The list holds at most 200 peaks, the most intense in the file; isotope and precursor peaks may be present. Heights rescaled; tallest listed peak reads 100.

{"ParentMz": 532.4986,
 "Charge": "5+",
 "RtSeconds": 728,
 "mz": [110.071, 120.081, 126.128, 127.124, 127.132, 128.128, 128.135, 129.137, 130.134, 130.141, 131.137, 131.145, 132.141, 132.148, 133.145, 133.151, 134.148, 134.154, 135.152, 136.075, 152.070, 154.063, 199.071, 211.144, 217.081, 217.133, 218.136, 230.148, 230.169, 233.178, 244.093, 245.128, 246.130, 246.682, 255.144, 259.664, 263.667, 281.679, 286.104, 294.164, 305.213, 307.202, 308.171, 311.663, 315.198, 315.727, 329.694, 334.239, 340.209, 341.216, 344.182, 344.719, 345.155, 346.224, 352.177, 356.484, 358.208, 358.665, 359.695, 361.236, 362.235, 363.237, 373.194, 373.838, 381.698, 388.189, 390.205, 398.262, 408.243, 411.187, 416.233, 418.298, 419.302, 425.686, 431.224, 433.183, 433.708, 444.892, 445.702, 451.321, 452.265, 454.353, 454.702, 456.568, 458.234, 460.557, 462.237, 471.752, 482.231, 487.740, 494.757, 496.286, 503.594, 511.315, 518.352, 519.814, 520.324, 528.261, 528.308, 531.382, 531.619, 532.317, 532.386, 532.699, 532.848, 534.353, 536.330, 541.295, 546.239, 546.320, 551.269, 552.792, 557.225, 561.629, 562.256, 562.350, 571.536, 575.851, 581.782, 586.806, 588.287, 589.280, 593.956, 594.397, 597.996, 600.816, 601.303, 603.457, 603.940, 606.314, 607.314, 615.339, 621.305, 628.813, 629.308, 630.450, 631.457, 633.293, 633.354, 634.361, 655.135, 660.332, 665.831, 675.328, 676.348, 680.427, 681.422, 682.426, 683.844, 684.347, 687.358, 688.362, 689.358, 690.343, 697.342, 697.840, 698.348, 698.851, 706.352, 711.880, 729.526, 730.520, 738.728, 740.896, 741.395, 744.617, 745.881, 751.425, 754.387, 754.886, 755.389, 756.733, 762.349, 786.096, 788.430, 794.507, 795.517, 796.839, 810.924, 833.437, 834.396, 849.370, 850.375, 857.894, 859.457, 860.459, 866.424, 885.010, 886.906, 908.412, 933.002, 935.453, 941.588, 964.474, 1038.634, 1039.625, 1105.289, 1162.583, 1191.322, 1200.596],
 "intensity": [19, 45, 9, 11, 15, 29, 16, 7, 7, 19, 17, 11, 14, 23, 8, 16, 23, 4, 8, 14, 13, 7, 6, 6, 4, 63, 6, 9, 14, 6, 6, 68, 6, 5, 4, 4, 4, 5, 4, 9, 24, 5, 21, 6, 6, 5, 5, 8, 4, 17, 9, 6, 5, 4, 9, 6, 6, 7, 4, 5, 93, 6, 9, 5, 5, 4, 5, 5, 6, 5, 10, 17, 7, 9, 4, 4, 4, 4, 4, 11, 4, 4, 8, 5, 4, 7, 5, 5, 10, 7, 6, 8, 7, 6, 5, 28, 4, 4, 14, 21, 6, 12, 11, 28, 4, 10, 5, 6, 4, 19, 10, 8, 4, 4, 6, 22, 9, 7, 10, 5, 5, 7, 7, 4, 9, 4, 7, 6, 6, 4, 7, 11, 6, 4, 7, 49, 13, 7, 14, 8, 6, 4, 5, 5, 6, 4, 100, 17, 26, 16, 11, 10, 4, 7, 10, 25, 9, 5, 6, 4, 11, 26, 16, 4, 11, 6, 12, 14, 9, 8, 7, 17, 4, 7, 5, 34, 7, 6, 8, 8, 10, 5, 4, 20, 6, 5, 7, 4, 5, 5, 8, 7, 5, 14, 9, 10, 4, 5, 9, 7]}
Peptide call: (+304.21)-GPSSEAMHVGHLIPFIFT(-18.01)K(+304.21)
Certainty: 90%
Could also be: none found
Calculated mass: 2657.4649 Da; Share of listed intensity explained: 42%; Backbone bonds with an ion: 16 of 18; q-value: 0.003; Protein's organism: Homo sapiens; Neutral mass: 2657.457 Da
What each peak is:
110.071: Imm-H
120.081: Imm-F
126.128: reporter
127.124: reporter
127.132: reporter
128.128: reporter
128.135: reporter
129.137: reporter
130.134: reporter
130.141: reporter
131.137: reporter
131.145: reporter
132.141: reporter
132.148: reporter
133.145: reporter
133.151: reporter
134.148: reporter
134.154: reporter
135.152: reporter
305.213: tag ion
308.171: internal GHL
334.239: a1
341.216: y3++
362.235: b1
363.237: b1 13C
451.321: y1
511.315: y6-NH3++
519.814: y6++
528.308: b3-H2O
534.353: y2
546.320: b3
551.269: b8++
615.339: b4-H2O
629.308: b10++
633.354: b4
634.361: b4 13C
681.422: y3
682.426: y3 13C
697.840: b11++
698.348: b11++ 13C
698.851: b11++ 13C2
754.387: b12++
754.886: b12++ 13C
755.389: b12++ 13C2
794.507: y4
795.517: y4 13C
810.924: b13++
833.437: b6
859.457: b14++
933.002: b15++
941.588: y5
964.474: b7
1038.634: y6
1200.596: b9

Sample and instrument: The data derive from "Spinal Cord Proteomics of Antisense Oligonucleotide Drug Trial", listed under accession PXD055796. Species: Homo sapiens. Sample conditions: run type: fraction series; material: spinal cord tissue; extract: high-pH reversed-phase peptide fraction; fraction: 43. Digestion: trypsin. MS2 spectra: HCD, acquired on Orbitrap Astral.